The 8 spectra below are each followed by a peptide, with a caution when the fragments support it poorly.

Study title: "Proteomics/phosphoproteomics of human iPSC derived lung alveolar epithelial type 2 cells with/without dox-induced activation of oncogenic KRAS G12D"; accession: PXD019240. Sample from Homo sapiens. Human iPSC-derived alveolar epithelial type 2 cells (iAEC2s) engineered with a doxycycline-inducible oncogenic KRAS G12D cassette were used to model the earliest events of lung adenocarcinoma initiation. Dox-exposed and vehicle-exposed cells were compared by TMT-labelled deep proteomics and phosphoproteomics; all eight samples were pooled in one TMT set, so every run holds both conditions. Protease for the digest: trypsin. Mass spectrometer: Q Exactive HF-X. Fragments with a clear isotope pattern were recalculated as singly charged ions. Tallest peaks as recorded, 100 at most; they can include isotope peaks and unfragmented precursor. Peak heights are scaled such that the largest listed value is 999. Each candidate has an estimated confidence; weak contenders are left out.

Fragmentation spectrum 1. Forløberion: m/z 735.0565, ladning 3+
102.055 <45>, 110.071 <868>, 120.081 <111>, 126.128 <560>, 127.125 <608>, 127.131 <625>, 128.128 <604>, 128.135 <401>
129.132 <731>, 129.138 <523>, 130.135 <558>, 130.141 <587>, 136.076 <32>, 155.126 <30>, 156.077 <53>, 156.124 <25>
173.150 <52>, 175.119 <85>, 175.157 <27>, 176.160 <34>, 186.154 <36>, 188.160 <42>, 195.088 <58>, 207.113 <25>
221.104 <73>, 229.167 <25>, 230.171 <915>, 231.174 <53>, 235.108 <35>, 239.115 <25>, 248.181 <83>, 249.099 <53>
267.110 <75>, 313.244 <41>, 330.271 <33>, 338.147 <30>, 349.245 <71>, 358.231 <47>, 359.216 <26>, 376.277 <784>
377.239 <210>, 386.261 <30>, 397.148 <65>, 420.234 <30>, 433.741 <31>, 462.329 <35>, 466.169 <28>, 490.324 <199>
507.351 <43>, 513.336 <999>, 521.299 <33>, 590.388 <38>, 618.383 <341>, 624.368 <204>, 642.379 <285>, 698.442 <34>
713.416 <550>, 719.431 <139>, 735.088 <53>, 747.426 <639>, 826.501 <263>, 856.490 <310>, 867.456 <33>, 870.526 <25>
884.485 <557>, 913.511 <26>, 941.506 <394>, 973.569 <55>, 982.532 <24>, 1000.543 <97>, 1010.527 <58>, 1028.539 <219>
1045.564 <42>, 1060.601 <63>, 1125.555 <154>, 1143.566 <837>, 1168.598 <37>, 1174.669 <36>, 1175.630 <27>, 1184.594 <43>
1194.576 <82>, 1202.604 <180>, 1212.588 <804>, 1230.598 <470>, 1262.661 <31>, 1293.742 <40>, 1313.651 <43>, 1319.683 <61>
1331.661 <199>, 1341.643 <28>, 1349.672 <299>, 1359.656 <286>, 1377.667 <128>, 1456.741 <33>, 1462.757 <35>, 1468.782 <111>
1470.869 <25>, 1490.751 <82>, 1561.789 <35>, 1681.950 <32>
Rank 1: [TMT6plex]-FLQEHGSDSFLAEHK[TMT6plex] (firm, 99%)
PTMs: a TMT 6/10/11-plex tag on the N-terminus and a TMT 6/10/11-plex tag on K15
Backbone bonds with an ion: 14 of 14
Precursor neutral mass: 2202.148 Da
Peaks accounted for: 513.336: y2; 230.171: cleaved tag; 110.071: H immonium; 1143.566: b8; 1212.588: b9-H2O; 376.277: y1; 129.132: reporter ion; 747.426: b4; 127.131: reporter ion; 127.125: reporter ion; 128.128: reporter ion; 130.141: reporter ion; 126.128: reporter ion; 130.135: reporter ion; 884.485: b5; 713.416: y4; 129.138: reporter ion; 1230.598: b9; 128.135: reporter ion; 941.506: b6; 618.383: b3; 856.490: a5; 1349.672: a10; 1359.656: b10-H2O; 642.379: y3; 826.501: y5; 1028.539: b7; 377.239: b1; 624.368: y3-H2O; 490.324: b2; 1202.604: a9; 1125.555: b8-H2O; 719.431: a4; 1377.667: b10; 120.081: F immonium; 1000.543: a7; 1490.751: b11; 267.110: int. EH; 349.245: a1; 397.148: int. HGSD; 1060.601: y7; 1319.683: y10; 1010.527: b7-H2O; 195.088: int. HG; 973.569: y6; 249.099: int. EH-H2O; 231.174: cleaved tag isotope; 102.055: E immonium; 590.388: a3; 462.329: a2; 1462.757: a11; 1561.789: b12; 235.108: int. SF; 1456.741: y11; 867.456: b5-NH3; 1262.661: y9; 433.741: b5-H2O++; 338.147: int. AEH; 1175.630: y8; 913.511: a6; 239.115: int. EH-CO; 207.113: int. SF-CO

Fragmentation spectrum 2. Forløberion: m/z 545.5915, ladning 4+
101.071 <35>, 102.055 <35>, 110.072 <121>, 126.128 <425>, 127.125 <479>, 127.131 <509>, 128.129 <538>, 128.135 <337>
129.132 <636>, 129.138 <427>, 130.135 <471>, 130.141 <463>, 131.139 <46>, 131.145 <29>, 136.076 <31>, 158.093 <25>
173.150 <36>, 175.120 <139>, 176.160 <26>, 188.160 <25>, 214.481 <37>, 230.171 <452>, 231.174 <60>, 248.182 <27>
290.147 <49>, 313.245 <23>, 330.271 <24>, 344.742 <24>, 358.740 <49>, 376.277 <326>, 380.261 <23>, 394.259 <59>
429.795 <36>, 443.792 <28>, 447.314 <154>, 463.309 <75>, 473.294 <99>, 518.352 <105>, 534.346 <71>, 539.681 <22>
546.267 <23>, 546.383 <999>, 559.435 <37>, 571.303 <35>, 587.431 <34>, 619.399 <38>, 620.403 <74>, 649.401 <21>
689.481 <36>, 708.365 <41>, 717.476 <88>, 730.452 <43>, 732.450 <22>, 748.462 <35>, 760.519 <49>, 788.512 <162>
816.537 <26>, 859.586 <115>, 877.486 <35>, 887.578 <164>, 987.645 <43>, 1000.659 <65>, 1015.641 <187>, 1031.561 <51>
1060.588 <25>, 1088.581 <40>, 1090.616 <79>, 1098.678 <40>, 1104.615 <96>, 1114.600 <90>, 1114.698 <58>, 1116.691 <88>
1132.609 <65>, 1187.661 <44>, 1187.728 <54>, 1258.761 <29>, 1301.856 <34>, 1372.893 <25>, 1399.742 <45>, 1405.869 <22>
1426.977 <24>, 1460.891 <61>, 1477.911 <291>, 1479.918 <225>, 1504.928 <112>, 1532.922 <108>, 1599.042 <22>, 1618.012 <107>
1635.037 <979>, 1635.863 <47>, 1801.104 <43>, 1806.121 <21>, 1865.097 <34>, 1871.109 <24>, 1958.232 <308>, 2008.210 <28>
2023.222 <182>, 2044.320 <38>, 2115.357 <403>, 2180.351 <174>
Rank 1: [TMT6plex]-QK[TMT6plex]K[TMT6plex]TQAC[Carbamidomethyl]LASK[TMT6plex] (tentative, 50%); [TMT6plex]-K[TMT6plex]TQALPK[TMT6plex]M[Oxidation]NSK[TMT6plex] as its M+1 isotope (speculative, 30%)
Precursor neutral mass: 2178.337 Da
Peaks accounted for for the leading candidate: 129.132: reporter ion; 128.129: reporter ion; 127.131: reporter ion; 127.125: reporter ion; 130.135: reporter ion; 130.141: reporter ion; 230.171: cleaved tag; 129.138: reporter ion; 126.128: reporter ion; 128.135: reporter ion; 376.277: y1; 1504.928: a7; 1532.922: b7; 463.309: y2; 534.346: y3; 231.174: cleaved tag isotope; 131.139: reporter ion; 101.071: Q immonium; 1301.856: b5; 131.145: reporter ion; 1372.893: b6

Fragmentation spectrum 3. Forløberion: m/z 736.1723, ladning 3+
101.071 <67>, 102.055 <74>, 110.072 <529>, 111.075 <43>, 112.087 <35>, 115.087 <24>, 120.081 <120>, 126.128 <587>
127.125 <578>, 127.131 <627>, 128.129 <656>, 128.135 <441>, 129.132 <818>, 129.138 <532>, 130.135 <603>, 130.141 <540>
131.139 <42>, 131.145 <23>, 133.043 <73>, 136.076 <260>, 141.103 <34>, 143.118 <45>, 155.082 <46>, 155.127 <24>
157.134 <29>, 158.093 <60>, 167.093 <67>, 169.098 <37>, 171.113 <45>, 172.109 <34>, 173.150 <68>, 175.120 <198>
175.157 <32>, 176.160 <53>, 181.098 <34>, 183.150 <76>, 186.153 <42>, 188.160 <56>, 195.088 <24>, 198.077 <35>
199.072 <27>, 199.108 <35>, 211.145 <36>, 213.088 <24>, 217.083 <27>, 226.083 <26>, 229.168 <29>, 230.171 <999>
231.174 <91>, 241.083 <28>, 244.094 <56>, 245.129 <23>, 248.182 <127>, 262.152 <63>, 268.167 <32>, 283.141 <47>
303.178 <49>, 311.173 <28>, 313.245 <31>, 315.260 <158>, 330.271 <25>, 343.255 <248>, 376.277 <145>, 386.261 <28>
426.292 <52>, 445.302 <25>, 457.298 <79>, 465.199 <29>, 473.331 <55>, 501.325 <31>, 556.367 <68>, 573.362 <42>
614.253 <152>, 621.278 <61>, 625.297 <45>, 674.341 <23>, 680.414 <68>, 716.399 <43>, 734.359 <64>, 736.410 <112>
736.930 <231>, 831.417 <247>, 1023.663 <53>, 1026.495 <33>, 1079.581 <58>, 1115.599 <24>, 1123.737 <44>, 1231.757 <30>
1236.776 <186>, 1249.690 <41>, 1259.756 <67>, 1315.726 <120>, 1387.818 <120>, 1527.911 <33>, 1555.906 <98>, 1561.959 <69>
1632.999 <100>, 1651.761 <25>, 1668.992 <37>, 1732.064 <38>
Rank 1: not identified
Precursor neutral mass: 2205.495 Da

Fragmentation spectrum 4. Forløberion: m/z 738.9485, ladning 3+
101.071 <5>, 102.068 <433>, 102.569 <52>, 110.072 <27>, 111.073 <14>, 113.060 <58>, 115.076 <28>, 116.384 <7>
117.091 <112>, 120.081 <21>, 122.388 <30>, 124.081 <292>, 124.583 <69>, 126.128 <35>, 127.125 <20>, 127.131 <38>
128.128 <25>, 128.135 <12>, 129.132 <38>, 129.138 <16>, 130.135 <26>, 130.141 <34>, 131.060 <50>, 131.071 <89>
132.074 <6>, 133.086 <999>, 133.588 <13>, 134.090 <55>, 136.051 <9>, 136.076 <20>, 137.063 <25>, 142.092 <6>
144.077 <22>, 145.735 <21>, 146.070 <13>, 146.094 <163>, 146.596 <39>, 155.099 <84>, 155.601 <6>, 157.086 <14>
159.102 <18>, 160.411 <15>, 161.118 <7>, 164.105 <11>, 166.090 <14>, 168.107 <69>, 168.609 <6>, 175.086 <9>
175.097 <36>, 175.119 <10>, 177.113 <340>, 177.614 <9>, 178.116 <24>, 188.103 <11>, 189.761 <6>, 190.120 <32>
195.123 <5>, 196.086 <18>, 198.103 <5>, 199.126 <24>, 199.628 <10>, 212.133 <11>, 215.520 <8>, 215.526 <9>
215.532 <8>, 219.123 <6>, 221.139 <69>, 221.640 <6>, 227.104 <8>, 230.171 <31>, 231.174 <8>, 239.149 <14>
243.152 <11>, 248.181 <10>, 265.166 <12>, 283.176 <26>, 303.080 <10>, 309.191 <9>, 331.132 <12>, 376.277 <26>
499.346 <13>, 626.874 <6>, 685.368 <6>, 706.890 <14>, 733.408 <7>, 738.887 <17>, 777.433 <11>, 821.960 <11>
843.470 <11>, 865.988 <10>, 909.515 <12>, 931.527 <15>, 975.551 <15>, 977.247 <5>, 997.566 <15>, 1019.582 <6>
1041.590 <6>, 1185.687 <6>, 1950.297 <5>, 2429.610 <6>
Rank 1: not identified
Precursor neutral mass: 2213.824 Da

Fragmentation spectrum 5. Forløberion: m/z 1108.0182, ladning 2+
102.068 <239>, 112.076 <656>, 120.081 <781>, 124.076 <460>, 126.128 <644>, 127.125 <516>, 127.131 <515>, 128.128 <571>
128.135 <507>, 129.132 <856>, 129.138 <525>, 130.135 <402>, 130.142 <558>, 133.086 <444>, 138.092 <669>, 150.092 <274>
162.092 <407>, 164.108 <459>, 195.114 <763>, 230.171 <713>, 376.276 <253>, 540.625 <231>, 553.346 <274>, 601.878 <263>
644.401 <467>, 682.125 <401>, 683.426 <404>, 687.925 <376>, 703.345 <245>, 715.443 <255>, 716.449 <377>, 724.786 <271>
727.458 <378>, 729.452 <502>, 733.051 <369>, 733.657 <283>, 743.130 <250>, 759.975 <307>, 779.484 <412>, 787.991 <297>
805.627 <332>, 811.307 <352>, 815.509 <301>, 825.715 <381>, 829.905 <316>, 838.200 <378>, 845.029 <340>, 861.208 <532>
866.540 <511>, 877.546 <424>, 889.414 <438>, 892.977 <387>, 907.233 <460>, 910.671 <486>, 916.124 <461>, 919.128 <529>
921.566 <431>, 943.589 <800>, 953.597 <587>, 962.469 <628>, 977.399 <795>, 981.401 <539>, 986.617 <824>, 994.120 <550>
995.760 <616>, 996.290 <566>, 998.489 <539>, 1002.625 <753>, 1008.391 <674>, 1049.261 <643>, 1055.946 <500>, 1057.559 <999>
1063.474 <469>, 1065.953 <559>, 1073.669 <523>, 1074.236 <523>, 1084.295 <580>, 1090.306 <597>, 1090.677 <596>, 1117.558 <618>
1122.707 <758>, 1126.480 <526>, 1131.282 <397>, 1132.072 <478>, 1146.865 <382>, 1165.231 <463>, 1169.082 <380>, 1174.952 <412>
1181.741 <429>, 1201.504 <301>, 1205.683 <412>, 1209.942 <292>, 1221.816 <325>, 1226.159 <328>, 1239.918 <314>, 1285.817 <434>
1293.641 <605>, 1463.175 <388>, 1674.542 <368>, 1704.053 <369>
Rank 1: no reliable match
Precursor neutral mass: 2214.022 Da

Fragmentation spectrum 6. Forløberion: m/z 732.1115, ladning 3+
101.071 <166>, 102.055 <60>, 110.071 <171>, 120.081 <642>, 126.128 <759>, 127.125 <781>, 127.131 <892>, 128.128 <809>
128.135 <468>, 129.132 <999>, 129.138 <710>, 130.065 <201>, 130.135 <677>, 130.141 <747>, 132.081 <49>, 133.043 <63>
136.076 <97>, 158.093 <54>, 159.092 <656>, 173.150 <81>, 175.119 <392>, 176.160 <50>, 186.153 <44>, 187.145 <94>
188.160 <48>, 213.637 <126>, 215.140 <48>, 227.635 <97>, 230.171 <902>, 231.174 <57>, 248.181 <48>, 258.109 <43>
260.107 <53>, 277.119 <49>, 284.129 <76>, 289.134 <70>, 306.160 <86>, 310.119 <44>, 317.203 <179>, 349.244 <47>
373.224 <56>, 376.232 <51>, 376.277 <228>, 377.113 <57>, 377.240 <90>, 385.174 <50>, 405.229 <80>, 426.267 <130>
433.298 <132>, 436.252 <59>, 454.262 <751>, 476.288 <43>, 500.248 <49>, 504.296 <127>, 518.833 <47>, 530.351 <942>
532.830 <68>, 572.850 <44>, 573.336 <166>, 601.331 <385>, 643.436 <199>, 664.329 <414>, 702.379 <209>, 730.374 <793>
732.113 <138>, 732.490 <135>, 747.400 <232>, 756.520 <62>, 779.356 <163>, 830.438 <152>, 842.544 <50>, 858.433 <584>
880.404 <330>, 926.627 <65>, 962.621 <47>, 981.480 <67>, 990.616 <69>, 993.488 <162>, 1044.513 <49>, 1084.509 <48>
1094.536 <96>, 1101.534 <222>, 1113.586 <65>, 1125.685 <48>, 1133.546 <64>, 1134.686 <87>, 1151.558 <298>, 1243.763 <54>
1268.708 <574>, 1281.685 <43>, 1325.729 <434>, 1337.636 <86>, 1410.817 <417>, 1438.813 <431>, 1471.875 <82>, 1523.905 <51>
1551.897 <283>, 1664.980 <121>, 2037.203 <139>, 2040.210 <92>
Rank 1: no confident match
Precursor neutral mass: 2193.313 Da

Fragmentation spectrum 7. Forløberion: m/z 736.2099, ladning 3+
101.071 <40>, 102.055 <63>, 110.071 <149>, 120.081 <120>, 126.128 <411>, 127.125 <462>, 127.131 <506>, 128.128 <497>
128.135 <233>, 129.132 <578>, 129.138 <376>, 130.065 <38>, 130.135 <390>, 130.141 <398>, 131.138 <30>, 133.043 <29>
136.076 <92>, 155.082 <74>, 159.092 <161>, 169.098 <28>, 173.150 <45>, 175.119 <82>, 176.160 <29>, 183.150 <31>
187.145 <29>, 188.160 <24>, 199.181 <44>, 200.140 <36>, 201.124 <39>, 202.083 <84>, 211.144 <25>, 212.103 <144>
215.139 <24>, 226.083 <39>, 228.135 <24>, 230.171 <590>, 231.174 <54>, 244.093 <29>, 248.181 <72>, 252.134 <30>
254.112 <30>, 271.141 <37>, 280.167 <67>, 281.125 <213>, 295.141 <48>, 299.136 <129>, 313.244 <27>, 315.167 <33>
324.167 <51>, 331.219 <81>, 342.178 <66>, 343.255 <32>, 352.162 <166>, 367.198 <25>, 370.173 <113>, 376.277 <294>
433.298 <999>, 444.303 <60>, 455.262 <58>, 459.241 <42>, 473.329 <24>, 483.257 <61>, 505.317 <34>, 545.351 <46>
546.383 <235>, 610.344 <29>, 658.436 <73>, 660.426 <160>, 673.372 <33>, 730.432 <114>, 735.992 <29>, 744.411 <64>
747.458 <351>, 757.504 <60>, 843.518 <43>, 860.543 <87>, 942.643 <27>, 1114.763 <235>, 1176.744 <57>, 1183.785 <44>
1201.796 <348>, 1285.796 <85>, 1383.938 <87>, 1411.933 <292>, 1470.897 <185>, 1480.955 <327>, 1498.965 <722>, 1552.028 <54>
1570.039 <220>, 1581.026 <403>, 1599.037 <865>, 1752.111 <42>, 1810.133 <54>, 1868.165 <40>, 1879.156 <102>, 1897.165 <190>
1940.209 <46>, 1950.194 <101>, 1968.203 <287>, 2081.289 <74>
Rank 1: unassigned
Precursor neutral mass: 2205.608 Da

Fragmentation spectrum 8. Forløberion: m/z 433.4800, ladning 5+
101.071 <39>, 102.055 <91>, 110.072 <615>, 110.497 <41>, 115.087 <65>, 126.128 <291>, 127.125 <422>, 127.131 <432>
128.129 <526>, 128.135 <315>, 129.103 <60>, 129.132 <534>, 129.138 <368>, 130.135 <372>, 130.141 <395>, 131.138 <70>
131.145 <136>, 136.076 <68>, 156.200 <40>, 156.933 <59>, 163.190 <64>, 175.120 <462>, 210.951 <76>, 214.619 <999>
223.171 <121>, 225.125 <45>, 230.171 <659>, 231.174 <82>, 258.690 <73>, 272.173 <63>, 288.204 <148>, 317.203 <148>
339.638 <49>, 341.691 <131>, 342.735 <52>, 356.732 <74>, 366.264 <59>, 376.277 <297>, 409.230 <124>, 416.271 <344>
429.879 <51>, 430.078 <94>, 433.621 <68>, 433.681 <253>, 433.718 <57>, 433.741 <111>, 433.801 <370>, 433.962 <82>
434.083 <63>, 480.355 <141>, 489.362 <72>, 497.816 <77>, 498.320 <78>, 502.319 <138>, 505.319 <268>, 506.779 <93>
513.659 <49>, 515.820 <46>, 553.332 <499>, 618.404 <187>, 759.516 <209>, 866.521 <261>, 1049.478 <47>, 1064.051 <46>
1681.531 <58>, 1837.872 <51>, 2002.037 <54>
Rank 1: unassigned
Precursor neutral mass: 2162.364 Da